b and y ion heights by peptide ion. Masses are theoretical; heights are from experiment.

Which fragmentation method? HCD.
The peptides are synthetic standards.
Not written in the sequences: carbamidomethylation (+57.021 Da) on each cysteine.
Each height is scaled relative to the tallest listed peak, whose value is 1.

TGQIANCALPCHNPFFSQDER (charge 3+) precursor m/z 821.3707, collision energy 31
(159.0764,0.190) (b2)
(175.1190,0.150) (y1)
(287.1350,0.900) (b3)
(304.1616,0.470) (y2)
(400.2191,0.140) (b4)
(419.1885,0.050) (y3)
(471.2562,0.030) (b5)
(547.2471,0.030) (y4)
(634.2791,0.170) (y5)
(638.7889,0.170) (y10^2)
(718.8042,0.040) (y11^2)
(719.3217,0.030) (b13^2)
(745.3298,0.030) (b7)
(767.3306,0.930) (y12^2)
(781.3475,0.210) (y6)
(823.8726,0.260) (y13^2)
(859.3912,0.120) (y14^2)
(928.4159,0.100) (y7)
(929.4509,0.040) (b9)
(939.4065,0.230) (y15^2)
(996.4280,0.320) (y16^2)
(1025.4686,1.000) (y8)
(1031.9465,0.790) (y17^2)
(1088.4885,0.220) (y18^2)
(1139.5116,0.360) (y9)
(1276.5706,0.190) (y10)
(1436.6012,0.030) (y11)
(1533.6539,0.820) (y12)
(1646.7380,0.030) (y13)

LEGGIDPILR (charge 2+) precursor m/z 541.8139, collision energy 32
(175.1190,0.090) (y1)
(243.1339,0.240) (b2)
(288.2030,0.030) (y2)
(300.1554,0.030) (b3)
(357.1768,0.040) (b4)
(498.3398,0.840) (y4)
(613.3668,0.230) (y5)
(726.4509,0.050) (y6)
(783.4723,0.080) (y7)
(840.4938,1.000) (y8)
(969.5364,0.190) (y9)

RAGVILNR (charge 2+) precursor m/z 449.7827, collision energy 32
(175.1190,1.000) (y1)
(285.1670,0.030) (b3)
(289.1619,0.050) (y2)
(384.2354,0.260) (b4)
(402.2459,0.100) (y3)
(497.3195,0.670) (b5)
(515.3300,0.160) (y4)
(610.4035,0.390) (b6)
(614.3984,0.050) (y5)
(671.4199,0.410) (y6)
(724.4464,0.360) (b7)
(742.4570,0.740) (y7)

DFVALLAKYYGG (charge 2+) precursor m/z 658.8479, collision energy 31
(133.0608,0.160) (y2)
(263.1026,1.000) (b2)
(296.1241,0.100) (y3)
(362.1711,0.670) (b3)
(433.2082,0.480) (b4)
(459.1874,0.070) (y4)
(546.2922,0.220) (b5)
(587.2824,0.260) (y5)
(658.3195,0.460) (y6)
(730.4134,0.070) (b7)
(771.4036,0.310) (y7)
(858.5084,0.020) (b8)
(884.4876,0.170) (y8)
(955.5247,0.200) (y9)
(1021.5717,0.110) (b9)
(1054.5931,0.030) (y10)
(1184.6350,0.030) (b10)

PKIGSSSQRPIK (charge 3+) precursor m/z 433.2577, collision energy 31
(147.1128,0.300) (y1)
(226.1550,0.370) (b2)
(339.2391,0.130) (b3)
(357.2496,0.060) (y3)
(364.7243,0.030) (y6^2)
(393.2112,0.030) (b8^2)
(408.2403,0.110) (y7^2)
(451.7563,0.180) (y8^2)
(471.2618,0.180) (b9^2)
(480.2671,0.570) (y9^2)
(513.3508,0.050) (y4)
(519.7881,0.060) (b10^2)
(536.8091,1.000) (y10^2)
(576.3302,0.110) (b11^2)
(600.8566,0.560) (y11^2)
(641.4093,0.110) (y5)
(728.4413,0.150) (y6)
(785.4152,0.050) (b8)
(815.4734,0.100) (y7)
(902.5054,0.070) (y8)
(941.5163,0.030) (b9)
(959.5269,0.330) (y9)
(1072.6110,0.050) (y10)

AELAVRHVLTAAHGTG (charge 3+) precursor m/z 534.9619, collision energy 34
(177.0870,0.070) (y2)
(201.0870,1.000) (b2)
(234.1084,0.040) (y3)
(314.1711,0.170) (b3)
(371.1674,0.460) (y4)
(385.2082,0.050) (b4)
(389.2219,0.310) (b7^2)
(438.7561,0.230) (b8^2)
(442.2045,0.120) (y5)
(495.2982,0.080) (b9^2)
(513.2416,0.110) (y6)
(545.8220,0.110) (b10^2)
(560.3045,0.060) (y11^2)
(581.3406,0.160) (b11^2)
(609.8387,0.180) (y12^2)
(614.2892,0.300) (y7)
(616.8591,0.180) (b12^2)
(640.3777,0.190) (b6)
(645.3573,0.510) (y13^2)
(685.3886,0.030) (b13^2)
(701.8993,0.570) (y14^2)
(713.8993,0.020) (b14^2)
(727.3734,0.270) (y8)
(766.4206,0.090) (y15^2)
(777.4366,0.470) (b7)
(826.4418,0.040) (y9)
(876.5050,0.080) (b8)
(963.5007,0.020) (y10)
(1090.6367,0.020) (b10)
(1161.6738,0.060) (b11)
(1232.7109,0.050) (b12)

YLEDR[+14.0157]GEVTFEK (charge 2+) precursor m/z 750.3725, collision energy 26
(147.1128,0.570) (y1)
(276.1554,0.450) (y2)
(277.1547,0.070) (b2)
(423.2238,0.350) (y3)
(490.2640,0.480) (y8^2)
(521.2242,0.090) (b4)
(524.2715,0.330) (y4)
(539.2642,0.100) (b9^2)
(547.7775,0.580) (y9^2)
(612.7984,0.090) (b10^2)
(623.3399,0.250) (y5)
(677.3197,0.250) (b11^2)
(877.4050,0.310) (b7)
(976.4734,0.480) (b8)
(979.5207,0.090) (y8)
(1077.5211,0.490) (b9)
(1223.5902,0.110) (y10)
(1224.5895,0.690) (b10)
(1353.6321,1.000) (b11)

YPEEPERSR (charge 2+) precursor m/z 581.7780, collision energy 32
(175.1190,0.090) (y1)
(261.1234,0.100) (b2)
(262.1510,0.060) (y2)
(322.6774,0.230) (y5^2)
(387.1987,0.440) (y6^2)
(390.1660,0.080) (b3)
(418.2521,0.120) (y3)
(451.7200,0.150) (y7^2)
(500.2463,1.000) (y8^2)
(519.2086,0.160) (b4)
(547.2947,0.010) (y4)
(644.3475,0.280) (y5)
(745.3039,0.060) (b6)
(773.3900,0.070) (y6)
(901.4050,0.020) (b7)
(902.4326,0.110) (y7)
(988.4371,0.040) (b8)
(999.4854,0.040) (y8)